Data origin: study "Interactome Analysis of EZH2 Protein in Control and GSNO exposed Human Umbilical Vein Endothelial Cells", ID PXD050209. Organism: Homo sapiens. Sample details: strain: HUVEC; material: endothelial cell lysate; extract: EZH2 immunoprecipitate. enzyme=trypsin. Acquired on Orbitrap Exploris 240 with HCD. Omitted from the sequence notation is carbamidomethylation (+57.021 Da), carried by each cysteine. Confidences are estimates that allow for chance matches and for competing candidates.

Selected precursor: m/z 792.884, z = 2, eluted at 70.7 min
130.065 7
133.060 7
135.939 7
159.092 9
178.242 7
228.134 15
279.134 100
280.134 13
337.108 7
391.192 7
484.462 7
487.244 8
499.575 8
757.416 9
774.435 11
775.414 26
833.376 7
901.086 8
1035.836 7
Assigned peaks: 279.134 y2, 228.134 b2, 391.192 b3, 159.092 imm W
Match: VQYLVEWEGTTPY
Estimated confidence: 0.90
Modified residues: none; Theoretical neutral mass: 1583.7508 Da; Bond coverage: 3 of 12; Protein match: PHD finger protein 19 (PHF19, Q5T6S3); Location: 568-580; Protein's organism: Homo sapiens; Neutral mass: 1583.753 Da; Residues whose order the peaks leave open: V1-Q2, L4-T11, P12-Y13